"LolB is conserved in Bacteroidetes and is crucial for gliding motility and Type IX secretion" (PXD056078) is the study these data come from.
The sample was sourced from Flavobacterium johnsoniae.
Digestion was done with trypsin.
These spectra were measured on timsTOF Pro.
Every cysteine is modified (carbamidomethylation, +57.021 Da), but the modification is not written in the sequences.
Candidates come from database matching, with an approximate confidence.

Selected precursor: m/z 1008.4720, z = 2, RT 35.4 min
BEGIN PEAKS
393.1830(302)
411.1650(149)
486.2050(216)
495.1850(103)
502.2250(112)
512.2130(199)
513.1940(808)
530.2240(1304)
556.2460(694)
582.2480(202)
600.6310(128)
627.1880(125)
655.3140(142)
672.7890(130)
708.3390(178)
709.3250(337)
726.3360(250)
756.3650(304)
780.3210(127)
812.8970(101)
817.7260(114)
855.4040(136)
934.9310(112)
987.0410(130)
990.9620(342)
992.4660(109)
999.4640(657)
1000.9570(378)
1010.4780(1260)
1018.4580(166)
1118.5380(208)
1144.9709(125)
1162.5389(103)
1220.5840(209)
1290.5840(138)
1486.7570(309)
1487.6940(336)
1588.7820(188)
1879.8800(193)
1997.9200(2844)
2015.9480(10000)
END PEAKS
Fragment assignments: y3 +MDK 393.1830, y4 +Y 556.2460, y5 +V 655.3140, y6 +T 756.3650, y9 +TAA 999.4640, y10 +Y 1162.5389, y12 +AG 1290.5840, b5 530.2240, b7 +PV 726.3360, b4-H2O 411.1650, b5-H2O 512.2130, b5-NH3 513.1940, b7-H2O 708.3390, b7-NH3 709.3250, a5 502.2250, parent 2015.9480
Assignment: QADNTPVAGYTAATVYMDK
How sure: fairly high, 90%
PTMs: none
Monoisotopic mass: 2014.9306 Da
Error: -0.6 ppm
Matched intensity: 65%
Taxon: Flavobacterium johnsoniae
Cleavage: one end was not made by the enzyme